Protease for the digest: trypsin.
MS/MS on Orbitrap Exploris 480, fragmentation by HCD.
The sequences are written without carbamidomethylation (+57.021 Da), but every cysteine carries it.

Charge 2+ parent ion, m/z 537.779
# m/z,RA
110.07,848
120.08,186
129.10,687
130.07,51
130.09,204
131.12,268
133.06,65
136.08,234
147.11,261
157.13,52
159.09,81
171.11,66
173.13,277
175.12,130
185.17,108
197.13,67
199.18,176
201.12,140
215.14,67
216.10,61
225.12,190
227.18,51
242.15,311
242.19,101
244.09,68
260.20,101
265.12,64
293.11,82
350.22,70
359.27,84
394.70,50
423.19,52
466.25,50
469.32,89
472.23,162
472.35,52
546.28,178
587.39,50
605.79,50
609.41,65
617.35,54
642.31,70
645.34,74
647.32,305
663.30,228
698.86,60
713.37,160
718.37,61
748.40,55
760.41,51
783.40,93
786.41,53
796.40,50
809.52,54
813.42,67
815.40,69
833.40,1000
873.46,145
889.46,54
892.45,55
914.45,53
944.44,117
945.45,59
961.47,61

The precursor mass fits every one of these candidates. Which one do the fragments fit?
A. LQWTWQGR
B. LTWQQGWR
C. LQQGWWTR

(A)

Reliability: confident
Annotated peaks: 833.40 y6+ | 242.15 b2+ | 647.32 y5+ | 225.12 b2-NH3+ | 546.28 y4+ | 472.23 y7-H2O++ | 175.12 y1+ | 944.44 y7-NH3+ | 159.09 W immonium | 815.40 y6-H2O+ | 961.47 y7+